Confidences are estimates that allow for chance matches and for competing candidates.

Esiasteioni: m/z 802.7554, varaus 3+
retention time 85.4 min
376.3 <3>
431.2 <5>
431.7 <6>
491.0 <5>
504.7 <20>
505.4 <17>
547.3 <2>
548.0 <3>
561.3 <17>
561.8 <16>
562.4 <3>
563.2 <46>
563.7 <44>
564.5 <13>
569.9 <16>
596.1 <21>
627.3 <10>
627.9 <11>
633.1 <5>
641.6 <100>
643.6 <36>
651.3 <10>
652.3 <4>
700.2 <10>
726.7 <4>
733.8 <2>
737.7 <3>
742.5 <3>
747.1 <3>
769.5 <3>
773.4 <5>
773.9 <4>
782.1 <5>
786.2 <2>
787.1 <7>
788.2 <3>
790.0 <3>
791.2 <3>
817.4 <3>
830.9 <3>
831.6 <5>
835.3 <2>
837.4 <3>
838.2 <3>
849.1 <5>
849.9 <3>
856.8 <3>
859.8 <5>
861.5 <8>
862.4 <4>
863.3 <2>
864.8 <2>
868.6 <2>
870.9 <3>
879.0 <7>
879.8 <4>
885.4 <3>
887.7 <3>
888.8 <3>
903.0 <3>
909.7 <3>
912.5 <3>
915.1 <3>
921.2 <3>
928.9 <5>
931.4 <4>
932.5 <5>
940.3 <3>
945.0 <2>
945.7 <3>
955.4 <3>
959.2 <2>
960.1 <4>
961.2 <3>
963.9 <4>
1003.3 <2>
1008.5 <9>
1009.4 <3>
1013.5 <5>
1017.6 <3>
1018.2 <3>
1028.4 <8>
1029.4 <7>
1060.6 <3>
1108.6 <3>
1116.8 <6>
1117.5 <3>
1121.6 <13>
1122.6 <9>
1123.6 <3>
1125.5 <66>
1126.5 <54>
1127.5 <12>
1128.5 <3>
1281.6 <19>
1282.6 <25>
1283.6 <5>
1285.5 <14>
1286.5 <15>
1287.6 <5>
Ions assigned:
817.4,y7
931.4,y8 +N
1028.4,y9 +P
1125.5,y10 +P
563.2,y10(2+)
1285.5,y11 +C(+57.02)
643.6,y11(2+)
700.2,y12(2+) +I
651.3,b4
861.5,b6 +PI
1008.5,b7 +F
504.7,b7(2+)
1121.6,b8 +I
561.3,b8(2+)
1281.6,b9 +C(+57.02)
641.6,b9(2+)
830.9,b13(2+)
652.3,b4 13C
862.4,b6 13C
1009.4,b7 13C
1122.6,b8 13C
1126.5,y10 13C
Possible identities:
- (+229.16)-HNVAPIFIC(+57.02)PPNADDDLLR	confident
PTMs: a TMT 6/10/11-plex tag on the N-terminus and carbamidomethylation on C9
Chemical formula: C104[13C]4H169N28[15N]O31S
Monoisotopic mass: 2405.2365 Da
Matched intensity: 51%
Taxon: Escherichia coli
Order not shown by the fragments: H1-A4, P5-I6, D14-R19

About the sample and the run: The specimen is from Escherichia coli. DH5-alpha E. coli grown in LB, lysed, trypsin-digested, TMT-labelled and multiplexed with varying carrier proteome and BSA; analysed on Orbitrap Fusion by data-dependent MS2 or SPS-MS3 with real-time search. The sample: strain: DH5-alpha; material: cell lysate digest; medium: LB broth. Protease: trypsin. Instrument: Orbitrap Fusion (fragmentation by CID). The fragment scans are low resolution (about ±0.5 m/z).